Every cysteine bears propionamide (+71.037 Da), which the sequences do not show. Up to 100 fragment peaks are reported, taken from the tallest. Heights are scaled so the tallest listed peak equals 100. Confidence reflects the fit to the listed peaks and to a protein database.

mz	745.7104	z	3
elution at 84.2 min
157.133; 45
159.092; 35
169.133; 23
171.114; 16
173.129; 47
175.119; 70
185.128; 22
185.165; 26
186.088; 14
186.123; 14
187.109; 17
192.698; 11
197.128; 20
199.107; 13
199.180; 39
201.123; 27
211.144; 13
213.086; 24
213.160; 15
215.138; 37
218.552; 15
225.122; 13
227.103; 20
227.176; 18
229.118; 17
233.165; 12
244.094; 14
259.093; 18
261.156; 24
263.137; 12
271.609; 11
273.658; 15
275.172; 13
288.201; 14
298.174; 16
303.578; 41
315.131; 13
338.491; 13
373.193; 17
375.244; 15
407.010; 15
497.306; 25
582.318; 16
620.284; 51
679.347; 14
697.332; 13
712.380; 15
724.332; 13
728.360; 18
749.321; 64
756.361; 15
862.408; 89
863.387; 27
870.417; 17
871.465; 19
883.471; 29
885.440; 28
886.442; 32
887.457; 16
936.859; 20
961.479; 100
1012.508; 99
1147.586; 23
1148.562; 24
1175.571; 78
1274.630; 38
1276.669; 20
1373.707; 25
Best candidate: [-17.0265]-QLRPLYEEYVVLENEMAR 0.99
Mods: cyclisation to pyroglutamate on the N-terminus; Formula: C100H155N25O31S; Precursor error: +2.3 ppm; Explained intensity: 39%; Bonds covered: 9 of 17; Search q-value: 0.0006; Measured neutral mass: 2234.109 Da; Order not shown by the fragments: Q1-L2, R3-E7, N14-A17
Fragment annotation: 175.119 y1; 620.284 y5; 749.321 y6; 862.408 y7; 961.479 y8; 225.122 b2; 883.471 b7; 1012.508 b8; 1175.571 b9; 1274.630 b10; 1373.707 b11; 870.417 y14-H2O²⁺; 197.128 a2

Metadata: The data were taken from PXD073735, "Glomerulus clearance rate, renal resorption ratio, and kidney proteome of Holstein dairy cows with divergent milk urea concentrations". Taxon: Bos taurus. Sample conditions: strain: German Holstein; material: kidney cortex and medulla; medium: total mixed ration, 15% crude protein. Peptides were produced with trypsin as the protease. Source instrument: Q Exactive HF.